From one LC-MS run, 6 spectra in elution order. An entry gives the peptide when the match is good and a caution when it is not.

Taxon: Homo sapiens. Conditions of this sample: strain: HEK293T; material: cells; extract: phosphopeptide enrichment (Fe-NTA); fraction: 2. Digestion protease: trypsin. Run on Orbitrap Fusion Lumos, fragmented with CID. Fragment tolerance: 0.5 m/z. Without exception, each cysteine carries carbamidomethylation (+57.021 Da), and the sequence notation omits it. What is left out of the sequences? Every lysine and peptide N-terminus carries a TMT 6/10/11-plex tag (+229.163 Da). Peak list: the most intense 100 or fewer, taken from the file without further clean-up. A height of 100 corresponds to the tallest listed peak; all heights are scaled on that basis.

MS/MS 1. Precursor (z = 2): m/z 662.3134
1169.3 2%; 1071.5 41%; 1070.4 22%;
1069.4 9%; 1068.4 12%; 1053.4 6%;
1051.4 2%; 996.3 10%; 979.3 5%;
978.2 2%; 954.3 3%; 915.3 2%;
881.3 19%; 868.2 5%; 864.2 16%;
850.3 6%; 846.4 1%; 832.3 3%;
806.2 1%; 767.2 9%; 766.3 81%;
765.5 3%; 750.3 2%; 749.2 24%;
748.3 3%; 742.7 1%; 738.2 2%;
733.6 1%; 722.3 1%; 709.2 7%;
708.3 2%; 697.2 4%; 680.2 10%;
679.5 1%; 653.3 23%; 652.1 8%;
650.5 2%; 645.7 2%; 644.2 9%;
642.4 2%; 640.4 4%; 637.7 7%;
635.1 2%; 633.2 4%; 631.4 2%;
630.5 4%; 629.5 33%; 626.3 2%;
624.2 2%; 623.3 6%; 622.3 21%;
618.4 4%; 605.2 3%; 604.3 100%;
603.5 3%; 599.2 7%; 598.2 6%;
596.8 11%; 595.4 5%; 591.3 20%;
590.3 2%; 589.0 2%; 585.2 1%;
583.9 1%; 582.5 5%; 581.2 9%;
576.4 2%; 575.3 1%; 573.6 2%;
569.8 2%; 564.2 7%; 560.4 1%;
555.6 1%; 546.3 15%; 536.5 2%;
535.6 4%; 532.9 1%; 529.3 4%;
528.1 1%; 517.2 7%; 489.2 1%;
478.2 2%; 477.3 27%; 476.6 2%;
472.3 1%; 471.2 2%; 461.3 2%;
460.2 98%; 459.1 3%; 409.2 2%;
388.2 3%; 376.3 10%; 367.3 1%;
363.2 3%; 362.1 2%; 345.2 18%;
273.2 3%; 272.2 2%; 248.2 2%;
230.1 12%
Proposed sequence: DDGYS[Phospho]TK
Match probability: 80%
Other candidates: DDGYST[Phospho]K (20%)
The fragments leave the site open.
Ions assigned under the best match:
y1 376.3
y2 477.3
y3 644.2
y5 864.2
y6 979.3
b1 345.2
b2 460.2
b3 517.2
b4 680.2
y3-98 546.3
y5-98 766.3
y6-98 881.3
b5-98 749.2
b6-98 850.3
parent-18^2+ 653.3
b2 isotope 461.3
y2 isotope 478.2
b5-98 isotope 750.3
y5-98 isotope 767.2

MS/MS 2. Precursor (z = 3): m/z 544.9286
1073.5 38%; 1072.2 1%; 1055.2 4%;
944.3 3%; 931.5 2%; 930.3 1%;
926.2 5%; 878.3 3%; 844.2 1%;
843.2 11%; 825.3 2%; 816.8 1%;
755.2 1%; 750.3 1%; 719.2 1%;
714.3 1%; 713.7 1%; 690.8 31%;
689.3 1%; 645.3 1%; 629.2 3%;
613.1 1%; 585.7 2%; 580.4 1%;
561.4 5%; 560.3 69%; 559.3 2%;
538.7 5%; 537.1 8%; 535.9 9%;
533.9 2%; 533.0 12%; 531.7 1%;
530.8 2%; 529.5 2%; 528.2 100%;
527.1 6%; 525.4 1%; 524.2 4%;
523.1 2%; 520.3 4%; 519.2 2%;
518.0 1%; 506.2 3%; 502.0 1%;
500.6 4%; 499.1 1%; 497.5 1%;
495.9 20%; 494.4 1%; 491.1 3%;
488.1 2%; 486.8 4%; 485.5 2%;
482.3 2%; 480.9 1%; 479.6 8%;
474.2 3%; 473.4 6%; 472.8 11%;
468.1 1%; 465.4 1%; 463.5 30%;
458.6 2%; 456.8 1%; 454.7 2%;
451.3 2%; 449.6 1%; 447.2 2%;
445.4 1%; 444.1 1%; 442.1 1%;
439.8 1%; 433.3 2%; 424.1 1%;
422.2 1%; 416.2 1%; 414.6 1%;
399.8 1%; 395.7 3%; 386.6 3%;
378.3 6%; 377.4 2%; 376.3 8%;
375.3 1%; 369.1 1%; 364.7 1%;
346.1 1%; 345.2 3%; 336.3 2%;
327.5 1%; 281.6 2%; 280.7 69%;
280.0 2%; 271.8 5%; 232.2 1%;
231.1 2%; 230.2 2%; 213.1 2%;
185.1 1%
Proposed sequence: TSDT[Phospho]ETEPSK
Match probability: 85%
Other candidates: TS[Phospho]DTETEPSK (10%)
The fragments leave the site open.
Mods: phosphorylation on T4; Cleavages seen: 5 of 9
Ions assigned under the best match:
y1 376.3
y3 560.3
y3^2+ 280.7
y4^2+ 345.2
y5^2+ 395.7
b3 533.0
b5 843.2
b6 944.3
b6^2+ 472.8
b7 1073.5
y8-98^2+ 559.3
b7-18^2+ 528.2
y2 or b6-18^2+ 463.5
y1 isotope 377.4
b3 isotope 533.9
y3 isotope 561.4
b5 isotope 844.2

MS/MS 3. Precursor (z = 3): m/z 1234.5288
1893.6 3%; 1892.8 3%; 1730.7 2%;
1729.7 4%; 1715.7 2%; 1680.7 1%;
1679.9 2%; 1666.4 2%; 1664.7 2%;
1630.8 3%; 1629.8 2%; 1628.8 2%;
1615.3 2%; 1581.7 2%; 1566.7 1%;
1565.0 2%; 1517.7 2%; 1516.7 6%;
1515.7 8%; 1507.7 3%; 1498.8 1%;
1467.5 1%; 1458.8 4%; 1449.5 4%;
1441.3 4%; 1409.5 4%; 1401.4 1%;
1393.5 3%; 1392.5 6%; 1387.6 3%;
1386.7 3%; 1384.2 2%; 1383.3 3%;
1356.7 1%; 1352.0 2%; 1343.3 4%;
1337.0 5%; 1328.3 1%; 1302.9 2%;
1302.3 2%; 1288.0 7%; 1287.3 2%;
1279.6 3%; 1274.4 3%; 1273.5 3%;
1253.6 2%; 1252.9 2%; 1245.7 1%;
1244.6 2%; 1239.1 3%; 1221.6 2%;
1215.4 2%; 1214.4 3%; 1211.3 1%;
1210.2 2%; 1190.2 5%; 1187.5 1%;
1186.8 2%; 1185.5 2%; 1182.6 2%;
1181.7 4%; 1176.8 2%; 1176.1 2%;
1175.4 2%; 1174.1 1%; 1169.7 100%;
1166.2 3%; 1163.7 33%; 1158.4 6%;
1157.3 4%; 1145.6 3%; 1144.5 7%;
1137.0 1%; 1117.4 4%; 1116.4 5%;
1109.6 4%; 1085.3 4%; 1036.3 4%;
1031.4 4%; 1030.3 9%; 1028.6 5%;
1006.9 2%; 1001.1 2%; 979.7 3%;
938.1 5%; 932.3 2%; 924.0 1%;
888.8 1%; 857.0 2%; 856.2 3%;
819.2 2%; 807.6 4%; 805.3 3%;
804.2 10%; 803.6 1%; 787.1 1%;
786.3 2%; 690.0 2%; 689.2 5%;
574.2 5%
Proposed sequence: DNDDDQS[Phospho]DKGT[Phospho]YTIELENPNSEEVEAR
Match probability: 50%
Other candidates: DNDDDQS[Phospho]DKGTYT[Phospho]IELENPNSEEVEAR (35%); DNDDDQS[Phospho]DKGTY[Phospho]TIELENPNSEEVEAR (10%)
The fragments leave the site open.
Ions assigned under the best match:
y9 1030.3
y10 1144.5
y11 1273.5
y12 1386.7
y14 1628.8
y15 1729.7
y16 1892.8
y19^2+ 1244.6
y22^2+ 1449.5
b3 574.2
b4 689.2
b5 804.2
b6 932.3
b8 1214.4
b15^2+ 1158.4
b17^2+ 1279.6
b8-98 1116.4
b15-98^2+ 1109.6
b16-98^2+ 1166.2
b18-98^2+ 1288.0
b25-98^2+ 1679.9
b4 isotope 690.0
b5 isotope 805.3
y9 isotope 1031.4
b8-98 isotope 1117.4
y10 isotope 1145.6
b8 isotope 1215.4
y11 isotope 1274.4
y12 isotope 1387.6
y14 isotope 1629.8
y15 isotope 1730.7
y16 isotope 1893.6

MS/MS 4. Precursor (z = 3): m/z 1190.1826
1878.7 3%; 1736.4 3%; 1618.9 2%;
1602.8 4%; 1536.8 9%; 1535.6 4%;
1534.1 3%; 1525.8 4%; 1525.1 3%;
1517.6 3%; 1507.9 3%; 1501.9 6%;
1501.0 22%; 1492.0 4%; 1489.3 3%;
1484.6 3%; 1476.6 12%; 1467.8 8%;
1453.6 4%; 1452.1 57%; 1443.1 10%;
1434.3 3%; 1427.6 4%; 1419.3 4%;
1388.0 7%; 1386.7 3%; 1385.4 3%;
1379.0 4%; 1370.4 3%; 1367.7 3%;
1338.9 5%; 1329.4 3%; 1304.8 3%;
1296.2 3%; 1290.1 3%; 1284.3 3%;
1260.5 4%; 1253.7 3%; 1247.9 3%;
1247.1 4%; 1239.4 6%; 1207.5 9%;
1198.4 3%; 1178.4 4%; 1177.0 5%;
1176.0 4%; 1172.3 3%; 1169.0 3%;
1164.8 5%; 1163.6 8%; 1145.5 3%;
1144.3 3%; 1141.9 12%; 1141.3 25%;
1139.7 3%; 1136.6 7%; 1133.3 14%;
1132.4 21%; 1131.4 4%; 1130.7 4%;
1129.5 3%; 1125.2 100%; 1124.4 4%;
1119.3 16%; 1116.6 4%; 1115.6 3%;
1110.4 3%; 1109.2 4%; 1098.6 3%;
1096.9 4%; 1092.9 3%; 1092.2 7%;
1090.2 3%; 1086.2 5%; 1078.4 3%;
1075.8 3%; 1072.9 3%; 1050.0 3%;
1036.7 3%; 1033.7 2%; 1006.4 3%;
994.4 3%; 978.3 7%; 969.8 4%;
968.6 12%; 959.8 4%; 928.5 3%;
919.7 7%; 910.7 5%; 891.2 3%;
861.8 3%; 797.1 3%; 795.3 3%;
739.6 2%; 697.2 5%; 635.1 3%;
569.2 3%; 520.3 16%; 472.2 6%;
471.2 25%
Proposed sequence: SAT[Phospho]PEPVTDNRDVEDMELS[Phospho]DVEDDGSK
Match probability: 65%
Other candidates: S[Phospho]ATPEPVTDNRDVEDMELS[Phospho]DVEDDGSK (30%)
The fragments leave the site open.
Ions assigned under the best match:
y3 520.3
y4 635.1
y7 978.3
y9 1260.5
y17^2+ 1124.4
y23^2+ 1452.1
y24^2+ 1501.0
b3 569.2
b5 795.3
b9 1207.5
b23^2+ 1467.8
b24^2+ 1525.1
y11-18 1484.6
y12-98 1535.6
y15-98 1878.7
y18-98^2+ 1132.4
y23-18^2+ 1443.1
b3-98 471.2
b5-98 697.2
b8-98 994.4
b14-98^2+ 861.8
b20-98^2+ 1247.1
b24-98^2+ 1476.6
b15^2+ or y23^3+ 968.6
b3-98 isotope 472.2

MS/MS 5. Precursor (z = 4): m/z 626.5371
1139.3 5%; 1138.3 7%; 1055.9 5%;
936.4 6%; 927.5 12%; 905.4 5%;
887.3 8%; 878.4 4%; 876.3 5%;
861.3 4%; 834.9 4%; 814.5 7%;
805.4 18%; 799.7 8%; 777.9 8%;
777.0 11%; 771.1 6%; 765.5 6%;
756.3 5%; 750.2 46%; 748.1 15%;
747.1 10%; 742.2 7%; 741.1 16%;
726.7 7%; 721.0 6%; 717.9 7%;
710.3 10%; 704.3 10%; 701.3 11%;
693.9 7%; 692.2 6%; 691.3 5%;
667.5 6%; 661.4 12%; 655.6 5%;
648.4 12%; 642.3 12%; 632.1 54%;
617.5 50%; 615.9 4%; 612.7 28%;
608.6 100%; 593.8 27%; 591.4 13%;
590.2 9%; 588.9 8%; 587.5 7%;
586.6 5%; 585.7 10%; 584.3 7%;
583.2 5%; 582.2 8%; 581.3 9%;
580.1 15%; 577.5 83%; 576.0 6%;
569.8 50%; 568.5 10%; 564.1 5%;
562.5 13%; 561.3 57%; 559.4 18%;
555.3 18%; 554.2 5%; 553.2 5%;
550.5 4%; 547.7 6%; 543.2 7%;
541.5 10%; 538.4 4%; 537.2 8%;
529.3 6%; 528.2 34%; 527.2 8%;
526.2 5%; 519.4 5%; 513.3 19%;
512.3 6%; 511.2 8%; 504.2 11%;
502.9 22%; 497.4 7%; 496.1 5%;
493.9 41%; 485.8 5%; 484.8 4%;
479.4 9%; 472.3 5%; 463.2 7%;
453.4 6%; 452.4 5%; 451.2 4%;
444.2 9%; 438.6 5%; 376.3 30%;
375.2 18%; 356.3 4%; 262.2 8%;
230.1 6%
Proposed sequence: VDDSTGTVIS[Phospho]DVEEDAGELSR
Match probability: 40%
Other candidates: VDDS[Phospho]TGTVISDVEEDAGELSR (30%); VDDST[Phospho]GTVISDVEEDAGELSR (15%); VDDSTGT[Phospho]VISDVEEDAGELSR (10%)
The fragments leave the site open.
Ions assigned under the best match:
y2 262.2
y3 375.2
y4 504.2
y5 561.3
y6 632.1
y8 876.3
y12^2+ 693.9
b2 444.2
b7 905.4
y5-18 543.2
b10-98^2+ 593.8
b13-98^2+ 765.5
b13-18^2+ 805.4
b15-18^2+ 927.5
b3 or b9^2+ 559.4
y13-98^2+ or b12-98^2+ 701.3
y7 or b5 747.1
y13^2+ or b12^2+ 750.2
b15-98^2+ or b7-18 887.3
y5 isotope 562.5

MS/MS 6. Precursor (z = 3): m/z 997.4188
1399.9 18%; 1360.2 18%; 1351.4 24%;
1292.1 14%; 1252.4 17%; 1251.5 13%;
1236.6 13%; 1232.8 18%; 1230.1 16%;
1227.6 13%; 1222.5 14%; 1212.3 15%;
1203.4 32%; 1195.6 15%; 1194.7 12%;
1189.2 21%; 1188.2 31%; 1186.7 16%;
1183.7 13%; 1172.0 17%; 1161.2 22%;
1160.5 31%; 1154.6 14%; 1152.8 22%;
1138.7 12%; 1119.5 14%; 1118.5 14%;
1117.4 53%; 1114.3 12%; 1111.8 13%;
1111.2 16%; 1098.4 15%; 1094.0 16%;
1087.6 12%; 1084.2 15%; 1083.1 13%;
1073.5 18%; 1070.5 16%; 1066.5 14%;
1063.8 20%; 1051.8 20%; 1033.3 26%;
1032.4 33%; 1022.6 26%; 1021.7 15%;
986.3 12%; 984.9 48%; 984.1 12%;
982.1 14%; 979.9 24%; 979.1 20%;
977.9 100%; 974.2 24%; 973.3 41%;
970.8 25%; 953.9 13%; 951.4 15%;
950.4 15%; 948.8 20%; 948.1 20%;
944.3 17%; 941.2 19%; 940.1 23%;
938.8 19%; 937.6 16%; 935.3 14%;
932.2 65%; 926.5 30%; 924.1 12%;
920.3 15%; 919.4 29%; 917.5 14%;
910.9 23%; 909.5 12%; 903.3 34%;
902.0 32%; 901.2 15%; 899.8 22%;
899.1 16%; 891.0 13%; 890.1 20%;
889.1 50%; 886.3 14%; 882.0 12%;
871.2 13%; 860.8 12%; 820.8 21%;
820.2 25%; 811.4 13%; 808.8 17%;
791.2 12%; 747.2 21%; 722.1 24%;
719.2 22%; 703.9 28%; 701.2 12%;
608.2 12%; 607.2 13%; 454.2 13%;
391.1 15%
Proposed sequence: GS[Phospho]PPASILSEDEFYDALS[Phospho]DSESER
Match probability: 65%
Other candidates: GS[Phospho]PPASILSEDEFYDALSDS[Phospho]ESER (20%); GS[Phospho]PPASILSEDEFYDALSDSES[Phospho]ER (5%)
The fragments leave the site open.
Ions assigned under the best match:
y3 391.1
y5 607.2
y6 722.1
y7 889.1
y10 1188.2
y11 1351.4
y16^2+ 979.9
y20^2+ 1172.0
b5 719.2
b7 919.4
b8 1032.4
b13^2+ 820.2
b14^2+ 902.0
y7-98 791.2
b21-98^2+ 1251.5
y7 isotope 890.1
b7 isotope 920.3
b8 isotope 1033.3
y10 isotope 1189.2